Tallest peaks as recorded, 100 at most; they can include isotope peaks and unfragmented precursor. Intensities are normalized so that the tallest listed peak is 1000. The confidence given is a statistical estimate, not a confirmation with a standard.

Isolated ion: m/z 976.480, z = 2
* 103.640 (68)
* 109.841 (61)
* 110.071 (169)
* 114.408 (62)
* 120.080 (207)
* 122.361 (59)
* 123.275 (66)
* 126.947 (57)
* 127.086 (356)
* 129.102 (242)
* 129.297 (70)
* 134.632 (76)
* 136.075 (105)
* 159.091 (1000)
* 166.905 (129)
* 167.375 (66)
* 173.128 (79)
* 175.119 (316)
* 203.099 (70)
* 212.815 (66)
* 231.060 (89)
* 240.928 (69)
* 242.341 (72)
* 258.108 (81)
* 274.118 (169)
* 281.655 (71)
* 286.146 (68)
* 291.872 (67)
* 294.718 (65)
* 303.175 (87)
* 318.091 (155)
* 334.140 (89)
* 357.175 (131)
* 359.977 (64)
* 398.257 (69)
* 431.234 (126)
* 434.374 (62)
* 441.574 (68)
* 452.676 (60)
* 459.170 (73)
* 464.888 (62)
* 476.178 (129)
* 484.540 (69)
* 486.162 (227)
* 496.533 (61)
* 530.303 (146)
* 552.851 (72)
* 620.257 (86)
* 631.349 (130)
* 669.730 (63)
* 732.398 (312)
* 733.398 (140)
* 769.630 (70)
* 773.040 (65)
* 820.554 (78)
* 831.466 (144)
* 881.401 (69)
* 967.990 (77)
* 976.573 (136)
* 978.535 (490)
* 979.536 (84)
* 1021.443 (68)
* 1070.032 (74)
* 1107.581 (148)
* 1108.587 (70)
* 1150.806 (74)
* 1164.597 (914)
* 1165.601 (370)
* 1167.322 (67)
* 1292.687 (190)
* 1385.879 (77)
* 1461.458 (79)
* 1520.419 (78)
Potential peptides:
1. (+43.01)-DDSWLKGEFVTTVQQR (confidence 0.85)
2. DDSWLK(+43.01)GEFVTTVQQR (confidence 0.15)
PTMs: carbamylation on the N-terminus
Elemental formula: C85H130N24O29
Calculated mass: 1950.9436 Da
Intensity explained: 51%
Protein: Malate dehydrogenase, cytoplasmic (MDH1, P40925)
Species: Homo sapiens
Precursor neutral mass: 1950.945 Da
Order taken from the database: D1-L5
What each peak is, taking the likeliest candidate: 159.09 immonium W, 1164.60 y_10, 978.54 y_8, 1165.60 y_10 iso1, 175.12 y_1, 732.40 y_6, 120.08 immonium F, 1292.69 y_11, 274.12 internal SW, 1107.58 y_9, 530.30 y_4, 831.47 y_7, 733.40 y_6 iso1, 631.35 y_5, 431.23 y_3, 334.14 internal GEF, 303.18 y_2, 979.54 y_8 iso1, 1108.59 y_9 iso1

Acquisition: Source organism: Homo sapiens. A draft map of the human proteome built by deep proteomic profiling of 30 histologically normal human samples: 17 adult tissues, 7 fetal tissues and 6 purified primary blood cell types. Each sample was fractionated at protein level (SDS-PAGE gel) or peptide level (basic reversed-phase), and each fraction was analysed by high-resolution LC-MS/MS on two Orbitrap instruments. The protein sample was treated with trypsin for digestion. The fragmentation method was HCD.